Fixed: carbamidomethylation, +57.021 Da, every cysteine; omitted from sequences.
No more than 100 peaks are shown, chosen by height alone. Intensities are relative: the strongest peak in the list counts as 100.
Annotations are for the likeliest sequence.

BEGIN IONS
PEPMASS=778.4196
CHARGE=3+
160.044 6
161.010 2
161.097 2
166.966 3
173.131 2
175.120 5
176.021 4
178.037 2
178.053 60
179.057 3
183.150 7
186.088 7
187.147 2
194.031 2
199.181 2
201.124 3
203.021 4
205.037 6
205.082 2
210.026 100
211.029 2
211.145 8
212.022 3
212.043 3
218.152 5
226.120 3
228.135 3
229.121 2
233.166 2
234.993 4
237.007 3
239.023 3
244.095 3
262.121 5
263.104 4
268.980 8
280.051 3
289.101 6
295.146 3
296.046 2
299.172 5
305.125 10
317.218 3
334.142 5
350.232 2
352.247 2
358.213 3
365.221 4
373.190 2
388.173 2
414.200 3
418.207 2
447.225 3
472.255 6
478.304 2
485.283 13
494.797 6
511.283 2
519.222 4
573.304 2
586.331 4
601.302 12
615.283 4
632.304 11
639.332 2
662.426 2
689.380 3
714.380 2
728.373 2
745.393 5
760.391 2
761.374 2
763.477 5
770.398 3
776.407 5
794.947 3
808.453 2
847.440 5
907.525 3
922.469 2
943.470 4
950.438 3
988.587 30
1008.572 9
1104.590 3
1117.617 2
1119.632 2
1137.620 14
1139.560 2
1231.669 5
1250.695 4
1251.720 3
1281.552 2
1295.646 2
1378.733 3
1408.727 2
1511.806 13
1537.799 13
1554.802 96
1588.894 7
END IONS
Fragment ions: y2 = 218.152; y3 = 365.221; y4 = 478.304; y6 = 662.426; y7 = 763.477; y9 = 988.587; y9^2 = 494.797; y10 = 1117.617; y11 = 1231.669; y12 = 1378.733; y14 = 1588.894; y14^2 = 794.947; b2 = 186.088; b3 = 299.172; b4 = 414.200; b6 = 632.304; b7 = 745.393; y2-17 = 201.124; b6-17 = 615.283; b7-17 = 728.373
Rank 1: NAIDFAIPLFNEPQTALLFAK
Probability: 0.99
Other possibilities: none close
Mods: none
Precursor mass error: -4.2 ppm
Share of listed intensity explained: 17%
Bonds covered: 14 of 20
Species: Saccharomyces cerevisiae
Residues the ladder does not order: N1-A2, F5-A6, P8-L9, P13-Q14, A16-L17, A20-K21

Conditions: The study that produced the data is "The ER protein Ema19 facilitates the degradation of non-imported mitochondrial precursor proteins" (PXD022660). The study's record names Chlamydomonas reinhardtii and Saccharomyces cerevisiae. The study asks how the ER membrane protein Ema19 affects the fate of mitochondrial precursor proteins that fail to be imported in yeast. The sample: material: cell lysate; medium: full medium with 2% glucose; extract: GFP-Trap co-immunoprecipitation, on-bead tryptic digest. Proteolysis: trypsin. Acquired on Q Exactive HF. Fragments with a clear isotope pattern were recalculated as singly charged ions.